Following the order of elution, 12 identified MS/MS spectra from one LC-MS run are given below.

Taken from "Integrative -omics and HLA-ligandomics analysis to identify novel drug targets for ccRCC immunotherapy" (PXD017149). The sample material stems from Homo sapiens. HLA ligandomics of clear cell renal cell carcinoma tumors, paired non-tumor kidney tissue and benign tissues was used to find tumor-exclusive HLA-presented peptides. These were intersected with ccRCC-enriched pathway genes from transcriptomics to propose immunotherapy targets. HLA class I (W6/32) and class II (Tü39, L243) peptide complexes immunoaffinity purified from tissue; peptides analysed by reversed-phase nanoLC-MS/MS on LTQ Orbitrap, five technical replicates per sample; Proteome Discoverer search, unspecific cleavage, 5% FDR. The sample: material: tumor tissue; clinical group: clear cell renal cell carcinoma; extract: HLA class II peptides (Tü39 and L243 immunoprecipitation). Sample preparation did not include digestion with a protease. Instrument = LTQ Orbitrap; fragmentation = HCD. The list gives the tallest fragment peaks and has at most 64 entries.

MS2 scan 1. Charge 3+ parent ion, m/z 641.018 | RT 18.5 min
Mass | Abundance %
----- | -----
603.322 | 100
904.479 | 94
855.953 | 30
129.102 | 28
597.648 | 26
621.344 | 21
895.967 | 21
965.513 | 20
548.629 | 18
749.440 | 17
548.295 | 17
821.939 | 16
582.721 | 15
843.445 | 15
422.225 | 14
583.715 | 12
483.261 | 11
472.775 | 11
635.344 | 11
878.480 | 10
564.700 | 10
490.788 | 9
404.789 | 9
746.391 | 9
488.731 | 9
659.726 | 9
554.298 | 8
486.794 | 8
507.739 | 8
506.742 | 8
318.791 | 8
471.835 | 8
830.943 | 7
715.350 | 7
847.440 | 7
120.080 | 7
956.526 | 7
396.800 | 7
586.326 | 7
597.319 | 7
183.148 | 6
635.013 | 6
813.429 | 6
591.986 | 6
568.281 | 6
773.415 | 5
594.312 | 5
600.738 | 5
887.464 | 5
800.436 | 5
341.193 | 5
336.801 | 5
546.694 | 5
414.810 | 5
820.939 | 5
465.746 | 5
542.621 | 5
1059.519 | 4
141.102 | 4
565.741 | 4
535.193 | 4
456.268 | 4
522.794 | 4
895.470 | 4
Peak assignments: 621.344 y5; 749.440 y6; 878.480 y7; 965.513 y8; 483.261 y8²⁺; 855.953 y14²⁺; 904.479 y15²⁺; 603.322 y15³⁺; 956.526 b8; 847.440 y14-NH3²⁺; 895.470 y15-H2O²⁺; 895.967 y15-NH3²⁺; 183.148 a2; 635.013 prec-H2O³⁺; 635.344 prec-NH3³⁺; 456.268 int(KGRN); 568.281 int(PANRE); 715.350 int(PANREF); 120.080 imm F
Top candidate: IPANREFKSEKGRNKF
Confidence: 90%

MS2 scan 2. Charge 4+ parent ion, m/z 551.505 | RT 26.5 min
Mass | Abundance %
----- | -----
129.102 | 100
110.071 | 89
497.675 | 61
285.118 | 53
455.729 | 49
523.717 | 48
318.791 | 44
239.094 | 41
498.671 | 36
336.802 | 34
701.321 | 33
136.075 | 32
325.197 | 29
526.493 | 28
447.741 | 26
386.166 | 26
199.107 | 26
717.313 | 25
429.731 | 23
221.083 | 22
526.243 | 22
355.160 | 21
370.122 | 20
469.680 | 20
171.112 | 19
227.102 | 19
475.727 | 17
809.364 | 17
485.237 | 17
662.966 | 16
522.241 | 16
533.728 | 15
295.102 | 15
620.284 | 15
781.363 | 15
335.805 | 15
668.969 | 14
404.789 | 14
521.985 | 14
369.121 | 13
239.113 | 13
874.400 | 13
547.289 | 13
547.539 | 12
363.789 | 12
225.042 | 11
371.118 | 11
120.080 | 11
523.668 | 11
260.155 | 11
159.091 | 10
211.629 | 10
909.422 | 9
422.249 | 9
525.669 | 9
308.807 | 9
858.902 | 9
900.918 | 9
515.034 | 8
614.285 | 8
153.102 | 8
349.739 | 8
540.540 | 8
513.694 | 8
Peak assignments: 285.118 y2; 386.166 y3; 485.237 y4; 717.313 y12²⁺; 781.363 y13²⁺; 874.400 y14²⁺; 668.969 y16³⁺; 701.321 y17³⁺; 526.243 y17⁴⁺; 199.107 b2; 909.422 b15²⁺; 171.112 a2; 355.160 int(PEQ); 110.071 imm H; 136.075 imm Y; 159.091 imm W; 526.493 y17⁴⁺ isotope
Top candidate: TPEQWKSHRSYSCQVTHE
Confidence: 90%

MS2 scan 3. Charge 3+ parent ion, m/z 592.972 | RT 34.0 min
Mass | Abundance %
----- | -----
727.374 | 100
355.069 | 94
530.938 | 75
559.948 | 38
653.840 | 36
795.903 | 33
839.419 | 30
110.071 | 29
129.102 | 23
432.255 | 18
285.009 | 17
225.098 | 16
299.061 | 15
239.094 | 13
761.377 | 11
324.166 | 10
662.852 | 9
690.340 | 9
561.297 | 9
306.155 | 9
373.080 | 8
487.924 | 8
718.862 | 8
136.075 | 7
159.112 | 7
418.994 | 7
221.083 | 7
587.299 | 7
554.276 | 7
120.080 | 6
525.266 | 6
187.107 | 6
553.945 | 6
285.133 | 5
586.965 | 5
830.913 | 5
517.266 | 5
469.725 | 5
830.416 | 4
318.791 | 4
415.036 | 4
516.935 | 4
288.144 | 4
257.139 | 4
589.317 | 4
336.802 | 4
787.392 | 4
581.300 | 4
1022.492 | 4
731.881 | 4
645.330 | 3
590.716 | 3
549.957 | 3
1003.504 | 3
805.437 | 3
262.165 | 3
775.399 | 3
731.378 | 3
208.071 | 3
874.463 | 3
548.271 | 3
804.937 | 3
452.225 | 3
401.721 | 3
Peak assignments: 432.255 y3; 561.297 y4; 690.340 y5; 761.377 y6; 874.463 y7; 1003.504 y8; 653.840 y10²⁺; 727.374 y11²⁺; 795.903 y12²⁺; 530.938 y12³⁺; 839.419 y13²⁺; 559.948 y13³⁺; 187.107 b2; 324.166 b3; 452.225 b7²⁺; 645.330 y10-NH3²⁺; 718.862 y11-NH3²⁺; 787.392 y12-NH3²⁺; 830.416 y13-H2O²⁺; 830.913 y13-NH3²⁺; 306.155 b3-H2O; 159.112 a2; 586.965 prec-H2O³⁺; 587.299 prec-NH3³⁺; 225.098 int(SH); 257.139 int(HF-CO); 285.133 int(HF); 110.071 imm H; 120.080 imm F
Top candidate: VSHFFRELAEEKRE
Confidence: 99%

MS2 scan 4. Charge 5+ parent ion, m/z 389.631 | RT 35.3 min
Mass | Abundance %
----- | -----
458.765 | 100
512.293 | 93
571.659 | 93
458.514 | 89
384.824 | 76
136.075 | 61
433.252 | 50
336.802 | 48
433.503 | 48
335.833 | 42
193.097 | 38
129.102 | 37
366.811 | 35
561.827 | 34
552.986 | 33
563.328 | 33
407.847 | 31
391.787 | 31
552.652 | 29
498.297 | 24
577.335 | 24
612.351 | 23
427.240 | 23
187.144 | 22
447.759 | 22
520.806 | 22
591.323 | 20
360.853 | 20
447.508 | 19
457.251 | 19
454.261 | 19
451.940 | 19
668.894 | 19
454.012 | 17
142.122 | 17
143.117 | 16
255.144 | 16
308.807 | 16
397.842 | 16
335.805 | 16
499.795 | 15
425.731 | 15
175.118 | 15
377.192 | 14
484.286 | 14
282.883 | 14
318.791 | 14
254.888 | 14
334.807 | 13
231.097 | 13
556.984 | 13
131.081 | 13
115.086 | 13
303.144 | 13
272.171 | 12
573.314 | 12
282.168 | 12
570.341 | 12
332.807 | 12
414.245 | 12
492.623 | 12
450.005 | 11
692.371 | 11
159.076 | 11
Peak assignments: 175.118 y1; 272.171 y2; 457.251 y4; 520.806 y9²⁺; 570.341 y10²⁺; 414.245 y11³⁺; 451.940 y12³⁺; 577.335 y15³⁺; 591.323 b5; 255.144 y2-NH3; 427.240 y7-NH3²⁺; 512.293 y9-NH3²⁺; 561.827 y10-NH3²⁺; 612.351 y11-NH3²⁺; 668.894 y12-NH3²⁺; 573.314 b5-H2O; 187.144 a2; 563.328 a5; 377.192 int(GYR); 433.252 int(YRL); 136.075 imm Y
Top candidate: ITGYRLTVGLTRRGQPR
Confidence: 99%

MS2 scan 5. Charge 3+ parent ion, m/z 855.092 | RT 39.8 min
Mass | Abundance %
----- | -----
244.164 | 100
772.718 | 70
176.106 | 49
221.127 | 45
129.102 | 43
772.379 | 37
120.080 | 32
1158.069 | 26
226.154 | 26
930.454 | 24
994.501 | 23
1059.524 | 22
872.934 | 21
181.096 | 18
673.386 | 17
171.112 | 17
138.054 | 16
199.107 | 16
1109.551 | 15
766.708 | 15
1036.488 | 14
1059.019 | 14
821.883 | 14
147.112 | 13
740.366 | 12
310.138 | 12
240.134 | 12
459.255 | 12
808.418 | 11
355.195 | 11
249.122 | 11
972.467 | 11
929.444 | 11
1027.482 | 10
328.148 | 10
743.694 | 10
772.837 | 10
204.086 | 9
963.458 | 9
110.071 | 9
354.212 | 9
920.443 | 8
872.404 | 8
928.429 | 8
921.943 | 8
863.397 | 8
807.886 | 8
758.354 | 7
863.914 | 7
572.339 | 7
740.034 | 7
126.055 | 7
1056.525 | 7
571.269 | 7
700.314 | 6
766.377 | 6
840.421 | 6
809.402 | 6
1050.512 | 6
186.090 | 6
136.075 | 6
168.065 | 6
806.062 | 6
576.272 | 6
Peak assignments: 147.112 y1; 244.164 y2; 459.255 y4; 572.339 y5; 673.386 y6; 808.418 y14²⁺; 872.934 y15²⁺; 930.454 y16²⁺; 994.501 y17²⁺; 1059.019 y18²⁺; 1109.551 y19²⁺; 740.034 y19³⁺; 1158.069 y20²⁺; 772.379 y20³⁺; 806.062 y21³⁺; 249.122 b2; 129.102 y1-H2O; 226.154 y2-H2O; 354.212 y3-H2O; 355.195 y3-NH3; 921.943 y16-NH3²⁺; 1050.512 y18-NH3²⁺; 221.127 a2; 171.112 int(TP-CO); 181.096 int(TP-H2O); 199.107 int(TP); 310.138 int(PTE-H2O); 328.148 int(PTE); 571.269 int(PTEKD); 700.314 int(PTEKDE); 110.071 imm H; 120.080 imm F; 136.075 imm Y; 740.366 y19³⁺ isotope; 772.718 y20³⁺ isotope; 1059.524 y18²⁺ isotope
Top candidate: FTPTEKDEYACRVNHVTLSQPK
Confidence: 99%

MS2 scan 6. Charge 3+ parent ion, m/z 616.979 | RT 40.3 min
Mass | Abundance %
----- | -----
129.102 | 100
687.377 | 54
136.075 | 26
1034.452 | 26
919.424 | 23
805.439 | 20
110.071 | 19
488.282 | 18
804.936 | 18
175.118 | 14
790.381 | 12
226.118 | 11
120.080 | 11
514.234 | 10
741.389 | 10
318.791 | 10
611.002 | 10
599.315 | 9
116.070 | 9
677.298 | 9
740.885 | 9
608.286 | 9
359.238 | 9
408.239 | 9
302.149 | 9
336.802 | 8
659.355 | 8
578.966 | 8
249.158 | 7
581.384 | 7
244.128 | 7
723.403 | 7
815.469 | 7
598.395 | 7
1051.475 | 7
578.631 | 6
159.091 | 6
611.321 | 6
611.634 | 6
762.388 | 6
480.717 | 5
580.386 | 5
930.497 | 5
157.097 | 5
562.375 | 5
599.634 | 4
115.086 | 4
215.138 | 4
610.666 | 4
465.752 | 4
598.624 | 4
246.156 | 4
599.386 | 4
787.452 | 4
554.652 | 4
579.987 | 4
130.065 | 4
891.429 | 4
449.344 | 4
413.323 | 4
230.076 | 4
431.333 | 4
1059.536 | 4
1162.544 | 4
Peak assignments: 175.118 y1; 246.156 y2; 359.238 y3; 488.282 y4; 687.377 y6; 815.469 y7; 408.239 y7²⁺; 930.497 y8; 465.752 y8²⁺; 1059.536 y9; 578.631 y14³⁺; 230.076 b2; 514.234 b4; 677.298 b5; 790.381 b6; 919.424 b7; 1034.452 b8; 1162.544 b9; 599.315 y5-NH3; 608.286 b10-H2O²⁺; 762.388 a6; 891.429 a7; 136.075 imm Y; 578.966 y14³⁺ isotope
Top candidate: DNQRYLEDKAQELAR
Confidence: 99%

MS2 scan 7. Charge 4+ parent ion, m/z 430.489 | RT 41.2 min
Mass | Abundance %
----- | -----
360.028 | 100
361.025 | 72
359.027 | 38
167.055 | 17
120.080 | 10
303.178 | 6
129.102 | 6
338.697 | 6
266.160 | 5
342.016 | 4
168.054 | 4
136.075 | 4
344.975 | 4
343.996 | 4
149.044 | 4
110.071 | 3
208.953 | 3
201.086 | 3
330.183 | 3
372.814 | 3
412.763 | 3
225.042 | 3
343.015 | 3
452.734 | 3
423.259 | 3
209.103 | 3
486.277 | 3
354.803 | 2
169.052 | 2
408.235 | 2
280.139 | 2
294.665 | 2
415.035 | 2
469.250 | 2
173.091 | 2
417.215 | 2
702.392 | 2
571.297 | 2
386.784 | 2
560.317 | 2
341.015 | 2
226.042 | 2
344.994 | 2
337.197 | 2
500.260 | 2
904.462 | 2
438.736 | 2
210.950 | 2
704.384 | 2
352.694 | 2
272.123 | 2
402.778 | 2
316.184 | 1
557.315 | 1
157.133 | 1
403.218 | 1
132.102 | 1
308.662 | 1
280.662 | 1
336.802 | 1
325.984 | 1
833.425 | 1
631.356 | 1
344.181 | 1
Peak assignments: 132.102 y1; 423.259 y3; 560.317 y4; 280.662 y4²⁺; 631.356 y5; 316.184 y5²⁺; 702.392 y6; 486.277 b4; 704.384 b6; 352.694 b6²⁺; 833.425 b7; 417.215 b7²⁺; 904.462 b8; 452.734 b8²⁺; 469.250 b4-NH3; 308.662 b5-NH3²⁺; 344.181 b6-NH3²⁺; 110.071 imm H; 120.080 imm F; 136.075 imm Y
Top candidate: RKSNFAEALAAHKYL
Confidence: 90%

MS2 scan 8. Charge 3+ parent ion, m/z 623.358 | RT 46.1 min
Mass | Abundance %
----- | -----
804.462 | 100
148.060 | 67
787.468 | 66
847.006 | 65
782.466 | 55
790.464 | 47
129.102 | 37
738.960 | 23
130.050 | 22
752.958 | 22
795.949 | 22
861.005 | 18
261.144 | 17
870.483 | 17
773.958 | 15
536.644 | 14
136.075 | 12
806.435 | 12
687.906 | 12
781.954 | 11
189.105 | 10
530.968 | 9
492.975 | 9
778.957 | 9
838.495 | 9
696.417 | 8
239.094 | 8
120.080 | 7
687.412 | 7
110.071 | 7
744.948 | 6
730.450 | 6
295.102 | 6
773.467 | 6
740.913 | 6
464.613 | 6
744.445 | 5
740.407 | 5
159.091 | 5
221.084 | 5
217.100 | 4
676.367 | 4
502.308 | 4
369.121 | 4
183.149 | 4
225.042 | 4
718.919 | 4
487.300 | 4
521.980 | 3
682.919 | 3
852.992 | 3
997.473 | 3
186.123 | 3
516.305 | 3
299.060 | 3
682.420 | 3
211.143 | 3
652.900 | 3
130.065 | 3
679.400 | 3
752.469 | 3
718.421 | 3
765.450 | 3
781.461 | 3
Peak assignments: 148.060 y1; 261.144 y2; 997.473 y8; 806.435 y13²⁺; 870.483 y14²⁺; 129.102 b2²⁺; 652.900 b10²⁺; 696.417 b11²⁺; 752.958 b12²⁺; 804.462 b13²⁺; 861.005 b14²⁺; 130.050 y1-H2O; 687.412 b11-H2O²⁺; 687.906 b11-NH3²⁺; 744.445 b12-NH3²⁺; 795.949 b13-NH3²⁺; 189.105 int(LC-CO); 217.100 int(LC); 120.080 imm F; 136.075 imm Y; 744.948 b12-NH3²⁺ isotope
Top candidate: KKLRVFVYRNSLCIE
Confidence: 99%

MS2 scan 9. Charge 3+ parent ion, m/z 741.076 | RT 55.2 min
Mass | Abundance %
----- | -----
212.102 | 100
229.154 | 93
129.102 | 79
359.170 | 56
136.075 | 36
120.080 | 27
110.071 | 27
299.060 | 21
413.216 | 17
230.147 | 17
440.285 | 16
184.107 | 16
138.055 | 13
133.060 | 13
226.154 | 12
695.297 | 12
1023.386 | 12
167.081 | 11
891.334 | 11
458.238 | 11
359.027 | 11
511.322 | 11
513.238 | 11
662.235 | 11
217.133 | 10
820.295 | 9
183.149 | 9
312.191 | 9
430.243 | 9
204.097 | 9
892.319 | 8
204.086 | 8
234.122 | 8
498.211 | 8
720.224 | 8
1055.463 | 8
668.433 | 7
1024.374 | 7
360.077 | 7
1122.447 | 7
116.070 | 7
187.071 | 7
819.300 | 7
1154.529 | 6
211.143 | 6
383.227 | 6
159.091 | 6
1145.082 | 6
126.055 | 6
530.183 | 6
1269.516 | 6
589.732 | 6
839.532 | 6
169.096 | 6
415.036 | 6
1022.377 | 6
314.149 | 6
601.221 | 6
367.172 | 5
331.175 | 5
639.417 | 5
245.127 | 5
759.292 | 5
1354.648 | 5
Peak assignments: 229.154 y2; 668.433 y6; 245.127 b2; 1055.463 b9; 1154.529 b10; 1354.648 b12; 211.143 y2-H2O; 440.285 y4-H2O; 217.133 a2; 312.191 int(PLT); 383.227 int(APLT); 120.080 imm F; 136.075 imm Y
Top candidate: FPKESDTSYVSLKAPLTKPL
Confidence: 90%

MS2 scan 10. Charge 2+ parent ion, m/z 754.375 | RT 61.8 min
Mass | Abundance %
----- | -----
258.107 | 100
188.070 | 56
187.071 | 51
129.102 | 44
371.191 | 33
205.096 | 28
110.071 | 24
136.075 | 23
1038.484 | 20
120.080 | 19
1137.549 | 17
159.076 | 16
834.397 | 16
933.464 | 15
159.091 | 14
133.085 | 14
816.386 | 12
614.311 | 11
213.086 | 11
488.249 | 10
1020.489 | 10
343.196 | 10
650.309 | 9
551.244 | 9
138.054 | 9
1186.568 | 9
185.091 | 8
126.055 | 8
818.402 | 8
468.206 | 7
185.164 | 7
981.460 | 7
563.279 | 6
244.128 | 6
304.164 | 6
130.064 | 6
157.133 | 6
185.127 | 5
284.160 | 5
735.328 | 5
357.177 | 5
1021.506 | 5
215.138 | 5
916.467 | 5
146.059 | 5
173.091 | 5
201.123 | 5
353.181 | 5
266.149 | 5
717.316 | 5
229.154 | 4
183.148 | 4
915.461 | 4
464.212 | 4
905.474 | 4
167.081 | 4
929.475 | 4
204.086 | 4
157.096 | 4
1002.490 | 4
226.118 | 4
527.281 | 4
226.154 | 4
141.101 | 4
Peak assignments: 205.096 y1; 304.164 y2; 488.249 y4; 818.402 y7; 981.460 y8; 1038.484 y9; 1137.549 y10; 187.071 b2; 258.107 b3; 371.191 b4; 527.281 b6; 933.464 b9; 1020.489 b10; 353.181 b4-H2O; 915.461 b9-H2O; 1002.490 b10-H2O; 1186.568 b12-H2O; 159.076 a2; 343.196 a4; 905.474 a9; 129.102 int(VG-CO); 157.096 int(VG); 157.133 int(AI-CO); 167.081 int(SP-H2O); 185.091 int(SP); 185.127 int(AI); 244.128 int(KD); 266.149 int(PSV-H2O); 284.160 int(PSV); 464.212 int(GYKD); 136.075 imm Y; 159.091 imm W; 916.467 b9-H2O isotope
Top candidate: DAAIVGYKDSPSVW
Confidence: 99%

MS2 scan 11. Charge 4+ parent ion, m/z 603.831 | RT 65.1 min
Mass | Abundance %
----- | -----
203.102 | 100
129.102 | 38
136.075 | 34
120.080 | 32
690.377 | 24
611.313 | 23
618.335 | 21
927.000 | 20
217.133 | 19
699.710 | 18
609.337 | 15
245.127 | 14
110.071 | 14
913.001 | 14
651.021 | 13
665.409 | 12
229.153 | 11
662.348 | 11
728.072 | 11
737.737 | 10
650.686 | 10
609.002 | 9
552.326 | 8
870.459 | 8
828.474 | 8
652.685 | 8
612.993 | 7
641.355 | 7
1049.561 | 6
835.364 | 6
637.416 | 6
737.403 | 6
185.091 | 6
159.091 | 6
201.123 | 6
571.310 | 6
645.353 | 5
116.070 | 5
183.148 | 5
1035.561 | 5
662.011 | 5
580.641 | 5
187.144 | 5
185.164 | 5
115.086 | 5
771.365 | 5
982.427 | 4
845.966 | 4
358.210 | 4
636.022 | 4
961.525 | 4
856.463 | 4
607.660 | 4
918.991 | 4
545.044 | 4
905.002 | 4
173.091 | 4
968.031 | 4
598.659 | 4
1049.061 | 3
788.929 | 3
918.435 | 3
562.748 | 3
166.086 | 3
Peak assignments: 203.102 y2; 611.313 b5; 788.929 b12²⁺; 870.459 b13²⁺; 580.641 b13³⁺; 927.000 b14²⁺; 618.335 b14³⁺; 650.686 b15³⁺; 1049.061 b16²⁺; 699.710 b16³⁺; 737.403 b17³⁺; 185.091 y2-H2O; 183.148 a2; 217.133 int(PF-CO); 245.127 int(PF); 358.210 int(LPF); 110.071 imm H; 120.080 imm F; 136.075 imm Y; 651.021 b15³⁺ isotope; 737.737 b17³⁺ isotope; 1049.561 b16²⁺ isotope
Top candidate: LPREDHLFRKFHYLPFLPS
Confidence: 90%

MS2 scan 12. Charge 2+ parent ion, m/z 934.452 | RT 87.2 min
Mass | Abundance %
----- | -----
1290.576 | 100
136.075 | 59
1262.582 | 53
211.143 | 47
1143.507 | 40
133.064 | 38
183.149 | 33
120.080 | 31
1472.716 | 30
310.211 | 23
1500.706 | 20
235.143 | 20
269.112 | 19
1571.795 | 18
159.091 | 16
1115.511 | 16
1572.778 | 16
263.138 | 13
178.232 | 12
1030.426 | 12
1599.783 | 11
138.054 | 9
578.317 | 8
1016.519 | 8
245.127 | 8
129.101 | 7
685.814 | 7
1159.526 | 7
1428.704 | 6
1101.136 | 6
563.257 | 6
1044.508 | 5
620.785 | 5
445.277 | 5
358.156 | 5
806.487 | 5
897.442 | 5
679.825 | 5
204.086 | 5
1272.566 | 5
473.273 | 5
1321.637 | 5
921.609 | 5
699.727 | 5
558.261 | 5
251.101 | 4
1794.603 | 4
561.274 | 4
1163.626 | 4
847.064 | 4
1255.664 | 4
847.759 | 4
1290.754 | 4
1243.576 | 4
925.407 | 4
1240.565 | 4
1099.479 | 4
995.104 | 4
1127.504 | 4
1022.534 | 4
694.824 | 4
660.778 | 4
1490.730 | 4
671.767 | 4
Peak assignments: 269.112 y2; 578.317 y5; 1030.426 b8; 1143.507 b9; 1290.576 b10; 1500.706 b12; 1599.783 b13; 251.101 y2-H2O; 563.257 b9-H2O²⁺; 1272.566 b10-H2O; 1115.511 a9; 1262.582 a10; 1472.716 a12; 1571.795 a13; 310.211 int(PIV); 473.273 int(PIVY); 120.080 imm F; 136.075 imm Y
Top candidate: MDSEFRYTLFPIVYS
Confidence: 90%